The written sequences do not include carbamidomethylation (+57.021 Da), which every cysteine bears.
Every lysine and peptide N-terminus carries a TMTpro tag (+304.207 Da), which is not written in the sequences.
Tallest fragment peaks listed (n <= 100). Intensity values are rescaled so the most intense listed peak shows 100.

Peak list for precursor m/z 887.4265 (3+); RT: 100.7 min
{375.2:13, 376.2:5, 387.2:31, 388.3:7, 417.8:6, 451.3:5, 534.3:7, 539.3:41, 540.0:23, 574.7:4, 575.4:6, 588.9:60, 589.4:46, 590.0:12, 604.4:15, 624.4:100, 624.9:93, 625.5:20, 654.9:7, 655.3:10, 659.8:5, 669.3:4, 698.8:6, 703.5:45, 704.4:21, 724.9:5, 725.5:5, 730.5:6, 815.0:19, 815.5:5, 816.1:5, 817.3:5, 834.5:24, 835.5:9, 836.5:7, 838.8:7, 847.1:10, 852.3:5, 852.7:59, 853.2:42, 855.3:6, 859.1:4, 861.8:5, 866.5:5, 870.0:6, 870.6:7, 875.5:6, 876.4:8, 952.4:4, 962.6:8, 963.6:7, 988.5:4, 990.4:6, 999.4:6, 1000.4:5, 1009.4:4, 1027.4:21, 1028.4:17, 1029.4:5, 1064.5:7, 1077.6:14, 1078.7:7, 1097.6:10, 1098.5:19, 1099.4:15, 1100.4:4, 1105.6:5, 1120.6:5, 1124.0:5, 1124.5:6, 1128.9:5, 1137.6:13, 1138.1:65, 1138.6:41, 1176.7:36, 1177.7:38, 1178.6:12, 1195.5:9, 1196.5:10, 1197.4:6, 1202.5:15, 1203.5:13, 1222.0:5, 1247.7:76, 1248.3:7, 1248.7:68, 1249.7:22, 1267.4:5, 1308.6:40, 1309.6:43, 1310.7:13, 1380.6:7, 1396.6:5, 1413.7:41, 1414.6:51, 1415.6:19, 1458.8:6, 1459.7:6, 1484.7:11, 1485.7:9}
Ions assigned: 387.2 (y4), 534.3 (y5), 875.5 (y8), 990.4 (y9), 1105.6 (y10), 1202.5 (y11), 1413.7 (y13), 1484.7 (y14), 604.4 (b3), 703.5 (b4), 834.5 (b5), 962.6 (b6), 1077.6 (b7), 539.3 (b7^2+), 1176.7 (b8), 588.9 (b8^2+), 1247.7 (b9), 624.4 (b9^2+), 1458.8 (b11), 1137.6 (b18^2+), 1396.6 (y13-NH3), 388.3 (y4 isotope), 704.4 (b4 isotope), 835.5 (b5 isotope), 1078.7 (b7 isotope), 1203.5 (y11 isotope), 1459.7 (b11 isotope), 1485.7 (y14 isotope)
Likeliest peptide: AEVVMQDVAPNPDDPEDFPALS
Confidence in the match: confident
Next best: none in contention
Modified residues: only the fixed ones | Calculated monoisotopic mass: 2659.2648 Da | Mass error: -2.7 ppm | Protein match: Intracellular hyaluronan-binding protein 4 (HABP4, Q5JVS0) | Position in protein: 392-413 | Taxon: Homo sapiens

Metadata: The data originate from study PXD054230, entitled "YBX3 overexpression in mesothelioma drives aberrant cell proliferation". The sample was taken from Homo sapiens. The sample: material: cultured cells; mixed conditions: mesothelioma patient-derived cell lines 7T, 8T, 13T and healthy primary control cells. Proteins were proteolysed with trypsin. Fragmentation by CID; spectra measured on Orbitrap Fusion Lumos. Fragment masses are of low resolution, good to about 0.5 m/z.